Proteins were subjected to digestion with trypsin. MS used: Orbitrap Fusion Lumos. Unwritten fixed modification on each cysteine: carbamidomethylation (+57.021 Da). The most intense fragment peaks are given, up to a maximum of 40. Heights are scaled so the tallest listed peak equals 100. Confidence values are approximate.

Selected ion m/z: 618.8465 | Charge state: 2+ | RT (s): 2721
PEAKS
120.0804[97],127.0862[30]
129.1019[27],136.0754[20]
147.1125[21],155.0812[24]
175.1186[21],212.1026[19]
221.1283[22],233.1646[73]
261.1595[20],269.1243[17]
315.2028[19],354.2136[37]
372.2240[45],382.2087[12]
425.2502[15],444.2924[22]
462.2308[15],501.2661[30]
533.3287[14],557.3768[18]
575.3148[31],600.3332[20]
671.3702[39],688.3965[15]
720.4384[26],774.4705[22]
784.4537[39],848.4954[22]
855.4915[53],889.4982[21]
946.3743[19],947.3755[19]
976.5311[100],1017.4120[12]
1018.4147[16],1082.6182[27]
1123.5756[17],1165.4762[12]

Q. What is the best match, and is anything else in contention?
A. GPGGLAIAVEGPAK - 90%

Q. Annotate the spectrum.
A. 147.1125 (y1), 315.2028 (y3), 372.2240 (y4), 501.2661 (y5), 600.3332 (y6), 671.3702 (y7), 784.4537 (y8), 855.4915 (y9), 1082.6182 (y12), 155.0812 (b2), 212.1026 (b3), 269.1243 (b4), 382.2087 (b5), 129.1019 (y1-H2O), 354.2136 (y4-H2O), 127.0862 (a2)

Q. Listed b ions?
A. b2, b3, b4 and b5.

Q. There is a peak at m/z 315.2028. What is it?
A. The m/z 315.2028 peak is y3, meaning the last 3 residues (PAK), charge 1+.

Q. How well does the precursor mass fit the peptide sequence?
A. The computed m/z is 618.8510; the error is therefore -7.2 ppm.

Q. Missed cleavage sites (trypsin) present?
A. No site was missed.